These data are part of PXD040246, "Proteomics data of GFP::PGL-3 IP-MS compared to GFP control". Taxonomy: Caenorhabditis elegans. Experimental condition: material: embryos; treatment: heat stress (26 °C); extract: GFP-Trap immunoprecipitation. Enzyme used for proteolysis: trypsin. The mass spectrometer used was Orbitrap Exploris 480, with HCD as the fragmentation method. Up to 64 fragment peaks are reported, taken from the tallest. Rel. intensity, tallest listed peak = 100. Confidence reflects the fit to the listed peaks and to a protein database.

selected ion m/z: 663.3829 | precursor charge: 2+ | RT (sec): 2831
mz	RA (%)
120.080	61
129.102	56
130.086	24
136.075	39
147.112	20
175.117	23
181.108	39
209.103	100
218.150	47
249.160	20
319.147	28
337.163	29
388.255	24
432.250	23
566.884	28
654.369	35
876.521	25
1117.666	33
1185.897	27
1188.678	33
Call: HAQIFEIVGLAK
Match probability: 99%
Modifications: none
Formula: C62H100N16O16
Precursor error: +0.7 ppm
Intensity explained: 78%
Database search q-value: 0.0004
Protein match: glutamate synthase (NADH) (CELE_W07E11.1, K8F7V7)
Residues: 770-781
Protein's organism: Caenorhabditis elegans
Observed mass: 1324.751 Da
Residues whose order the peaks leave open: F5-V8, G9-L10
Explained peaks:
120.080: immonium F
129.102: y1-H2O+
130.086: y1-NH3+
147.112: y1+
181.108: a2+
209.103: b2+
218.150: y2+
319.147: b3-H2O+
337.163: b3+
388.255: y4+
654.369: precursor-H2O++
876.521: y8+
1117.666: y10+
1188.678: y11+